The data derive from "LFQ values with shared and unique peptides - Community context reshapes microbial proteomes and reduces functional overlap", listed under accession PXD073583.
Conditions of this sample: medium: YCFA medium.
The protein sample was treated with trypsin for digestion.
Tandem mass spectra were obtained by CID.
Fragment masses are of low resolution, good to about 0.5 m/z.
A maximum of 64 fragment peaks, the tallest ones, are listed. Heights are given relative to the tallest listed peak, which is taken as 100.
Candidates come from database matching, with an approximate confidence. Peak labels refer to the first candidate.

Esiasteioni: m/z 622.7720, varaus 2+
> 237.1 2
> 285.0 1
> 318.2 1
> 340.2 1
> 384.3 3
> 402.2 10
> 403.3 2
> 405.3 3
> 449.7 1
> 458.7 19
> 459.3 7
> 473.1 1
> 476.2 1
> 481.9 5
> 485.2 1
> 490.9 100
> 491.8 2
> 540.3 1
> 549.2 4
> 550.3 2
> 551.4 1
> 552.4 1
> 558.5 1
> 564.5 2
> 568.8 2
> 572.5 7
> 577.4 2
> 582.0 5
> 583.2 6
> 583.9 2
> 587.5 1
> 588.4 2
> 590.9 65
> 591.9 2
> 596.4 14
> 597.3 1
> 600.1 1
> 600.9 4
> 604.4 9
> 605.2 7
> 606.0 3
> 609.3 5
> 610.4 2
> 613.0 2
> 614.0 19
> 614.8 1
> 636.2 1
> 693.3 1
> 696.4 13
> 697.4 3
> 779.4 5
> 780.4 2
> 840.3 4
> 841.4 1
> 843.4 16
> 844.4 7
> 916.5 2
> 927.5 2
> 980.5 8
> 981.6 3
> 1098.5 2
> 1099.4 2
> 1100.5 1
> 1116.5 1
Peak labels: 405.3 [y4], 609.3 [y6], 696.4 [y7], 843.4 [y8], 980.5 [y9], 490.9 [y9^2+], 572.5 [y10^2+], 402.2 [b3], 549.2 [b4], 840.3 [b7], 1098.5 [b10], 384.3 [b3-18], 237.1 [a2], 614.0 [prec-18^2+], 403.3 [b3 isotope], 550.3 [b4 isotope], 610.4 [y6 isotope], 697.4 [y7 isotope], 841.4 [b7 isotope], 844.4 [y8 isotope], 981.6 [y9 isotope]
Peptide: TYHM(ox)SGFSGNK (prob. 99%)
Bonds covered: 7 of 10; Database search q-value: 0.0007; From protein: Arabinogalactan oligomer / maltooligosaccharide transport system substrate-binding protein (SAMN02745229_03142, A0A1M6BE07); Protein positions: 324-334; Precursor neutral mass: 1243.529 Da